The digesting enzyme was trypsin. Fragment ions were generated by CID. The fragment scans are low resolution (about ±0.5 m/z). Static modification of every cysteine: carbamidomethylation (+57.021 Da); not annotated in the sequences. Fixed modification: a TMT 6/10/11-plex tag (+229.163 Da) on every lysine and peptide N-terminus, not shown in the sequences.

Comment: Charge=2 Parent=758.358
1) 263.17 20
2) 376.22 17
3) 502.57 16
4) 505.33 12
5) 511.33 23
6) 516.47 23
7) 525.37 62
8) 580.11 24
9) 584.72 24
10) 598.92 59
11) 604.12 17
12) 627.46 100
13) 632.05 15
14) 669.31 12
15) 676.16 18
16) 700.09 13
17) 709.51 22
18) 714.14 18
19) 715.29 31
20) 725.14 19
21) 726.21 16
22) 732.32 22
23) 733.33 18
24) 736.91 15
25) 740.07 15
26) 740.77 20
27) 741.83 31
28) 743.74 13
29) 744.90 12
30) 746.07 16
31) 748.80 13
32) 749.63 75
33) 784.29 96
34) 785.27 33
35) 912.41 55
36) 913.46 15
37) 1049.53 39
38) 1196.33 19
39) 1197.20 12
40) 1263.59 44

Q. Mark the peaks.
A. 263.17: y2+; 525.37: b6++; 598.92: b7++; 604.12: y5+; 627.46: b8++; 669.31: b3+; 732.32: y6+; 749.63: precursor-H2O++; 784.29: b4+; 785.27: b4+ M+1; 912.41: b5+; 913.46: b5+ M+1; 1049.53: b6+; 1196.33: b7+; 1197.20: b7+ M+1

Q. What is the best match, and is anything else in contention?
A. {"EYFDQHFGPF": "99%"}